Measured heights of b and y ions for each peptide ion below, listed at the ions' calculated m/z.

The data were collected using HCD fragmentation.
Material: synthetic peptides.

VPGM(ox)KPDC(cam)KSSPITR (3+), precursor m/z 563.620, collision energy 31
m/z: 175.119 | I: 7 (y1)
m/z: 197.128 | I: 10 (b2)
m/z: 243.655 | I: 5 (y4²⁺)
m/z: 254.150 | I: 2 (b3)
m/z: 276.167 | I: 2 (y2)
m/z: 287.171 | I: 1 (y5²⁺)
m/z: 394.735 | I: 6 (y7²⁺)
m/z: 401.185 | I: 3 (b4)
m/z: 474.750 | I: 100 (y8²⁺)
m/z: 486.303 | I: 29 (y4)
m/z: 515.246 | I: 10 (b9²⁺)
m/z: 529.280 | I: 3 (b5)
m/z: 532.264 | I: 2 (y9²⁺)
m/z: 558.762 | I: 4 (b10²⁺)
m/z: 573.336 | I: 24 (y5)
m/z: 580.790 | I: 22 (y10²⁺)
m/z: 602.278 | I: 4 (b11²⁺)
m/z: 644.838 | I: 11 (y11²⁺)
m/z: 660.367 | I: 65 (y6)
m/z: 718.355 | I: 7 (y12²⁺)
m/z: 741.360 | I: 19 (b7)
m/z: 746.866 | I: 63 (y13²⁺)
m/z: 795.392 | I: 67 (y14²⁺)
m/z: 901.391 | I: 2 (b8)
m/z: 948.493 | I: 6 (y8)
m/z: 1063.520 | I: 1 (y9)
m/z: 1160.573 | I: 10 (y10)

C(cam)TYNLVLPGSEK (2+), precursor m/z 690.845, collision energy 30
m/z: 147.113 | I: 6 (y1)
m/z: 262.086 | I: 26 (b2)
m/z: 276.155 | I: 2 (y2)
m/z: 363.187 | I: 5 (y3)
m/z: 420.209 | I: 5 (y4)
m/z: 425.149 | I: 7 (b3)
m/z: 517.262 | I: 100 (y5)
m/z: 539.192 | I: 10 (b4)
m/z: 630.346 | I: 46 (y6)
m/z: 652.276 | I: 14 (b5)
m/z: 729.414 | I: 41 (y7)
m/z: 751.344 | I: 5 (b6)
m/z: 842.498 | I: 20 (y8)
m/z: 864.428 | I: 2 (b7)
m/z: 956.541 | I: 26 (y9)
m/z: 1119.604 | I: 27 (y10)
m/z: 1220.652 | I: 2 (y11)

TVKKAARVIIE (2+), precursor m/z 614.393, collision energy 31
m/z: 148.060 | I: 16 (y1)
m/z: 201.123 | I: 13 (b2)
m/z: 261.145 | I: 12 (y2)
m/z: 329.218 | I: 8 (b3)
m/z: 427.782 | I: 6 (b8²⁺)
m/z: 450.287 | I: 7 (y8²⁺)
m/z: 457.313 | I: 5 (b4)
m/z: 484.324 | I: 48 (b9²⁺)
m/z: 514.335 | I: 100 (y9²⁺)
m/z: 528.350 | I: 6 (b5)
m/z: 540.866 | I: 74 (b10²⁺)
m/z: 563.869 | I: 7 (y10²⁺)
m/z: 629.398 | I: 4 (y5)
m/z: 700.435 | I: 19 (y6)
m/z: 771.472 | I: 60 (y7)
m/z: 899.567 | I: 67 (y8)
m/z: 967.641 | I: 14 (b9)
m/z: 1027.662 | I: 28 (y9)

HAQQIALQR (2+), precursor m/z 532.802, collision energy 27
m/z: 175.119 | I: 23 (y1)
m/z: 209.103 | I: 91 (b2)
m/z: 303.178 | I: 4 (y2)
m/z: 337.162 | I: 10 (b3)
m/z: 416.262 | I: 5 (y3)
m/z: 465.220 | I: 7 (b4)
m/z: 487.299 | I: 19 (y4)
m/z: 578.305 | I: 9 (b5)
m/z: 600.383 | I: 14 (y5)
m/z: 649.342 | I: 4 (b6)
m/z: 728.441 | I: 26 (y6)
m/z: 762.426 | I: 5 (b7)
m/z: 856.500 | I: 100 (y7)
m/z: 890.484 | I: 6 (b8)
m/z: 927.537 | I: 57 (y8)

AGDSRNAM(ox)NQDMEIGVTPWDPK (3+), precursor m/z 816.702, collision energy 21
m/z: 147.113 | I: 3 (y1)
m/z: 244.166 | I: 28 (y2)
m/z: 359.193 | I: 4 (y3)
m/z: 487.226 | I: 3 (b5)
m/z: 506.777 | I: 6 (y9²⁺)
m/z: 531.225 | I: 13 (b10²⁺)
m/z: 571.298 | I: 4 (y10²⁺)
m/z: 588.739 | I: 34 (b11²⁺)
m/z: 636.818 | I: 2 (y11²⁺)
m/z: 642.325 | I: 41 (y5)
m/z: 654.259 | I: 22 (b12²⁺)
m/z: 672.306 | I: 4 (b7)
m/z: 718.780 | I: 100 (b13²⁺)
m/z: 743.372 | I: 39 (y6)
m/z: 775.322 | I: 42 (b14²⁺)
m/z: 803.833 | I: 26 (b15²⁺)
m/z: 819.341 | I: 10 (b8)
m/z: 842.441 | I: 19 (y7)
m/z: 853.367 | I: 17 (b16²⁺)
m/z: 899.462 | I: 99 (y8)
m/z: 903.891 | I: 13 (b17²⁺)
m/z: 933.384 | I: 4 (b9)
m/z: 1012.546 | I: 29 (y9)
m/z: 1061.443 | I: 4 (b10)
m/z: 1102.970 | I: 6 (b20²⁺)
m/z: 1141.589 | I: 13 (y10)
m/z: 1176.470 | I: 4 (b11)
m/z: 1272.629 | I: 6 (y11)
m/z: 1307.510 | I: 3 (b12)
m/z: 1436.553 | I: 7 (b13)

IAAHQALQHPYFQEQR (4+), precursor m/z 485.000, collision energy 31
m/z: 175.119 | I: 22 (y1)
m/z: 185.128 | I: 14 (b2)
m/z: 280.643 | I: 1 (y4²⁺)
m/z: 296.664 | I: 2 (b6²⁺)
m/z: 303.178 | I: 57 (y2)
m/z: 353.206 | I: 1 (b7²⁺)
m/z: 354.177 | I: 2 (y5²⁺)
m/z: 393.224 | I: 6 (b4)
m/z: 410.884 | I: 1 (b11³⁺)
m/z: 432.220 | I: 29 (y3)
m/z: 435.709 | I: 1 (y6²⁺)
m/z: 484.235 | I: 100 (y7²⁺)
m/z: 485.764 | I: 16 (b9²⁺)
m/z: 521.283 | I: 10 (b5)
m/z: 534.291 | I: 4 (b10²⁺)
m/z: 552.765 | I: 19 (y8²⁺)
m/z: 560.279 | I: 32 (y4)
m/z: 561.278 | I: 95 (y13³⁺)
m/z: 584.957 | I: 24 (y14³⁺)
m/z: 588.294 | I: 3 (b15³⁺)
m/z: 592.320 | I: 23 (b6)
m/z: 608.636 | I: 78 (y15³⁺)
m/z: 615.823 | I: 12 (b11²⁺)
m/z: 616.794 | I: 4 (y9²⁺)
m/z: 673.336 | I: 10 (y10²⁺)
m/z: 689.357 | I: 6 (b12²⁺)
m/z: 705.404 | I: 6 (b7)
m/z: 707.347 | I: 60 (y5)
m/z: 708.855 | I: 34 (y11²⁺)
m/z: 772.884 | I: 27 (y12²⁺)
m/z: 833.463 | I: 9 (b8)
m/z: 841.413 | I: 8 (y13²⁺)
m/z: 870.410 | I: 33 (y6)
m/z: 967.463 | I: 98 (y7)
m/z: 1104.522 | I: 9 (y8)
m/z: 1232.581 | I: 2 (y9)
m/z: 1345.665 | I: 1 (y10)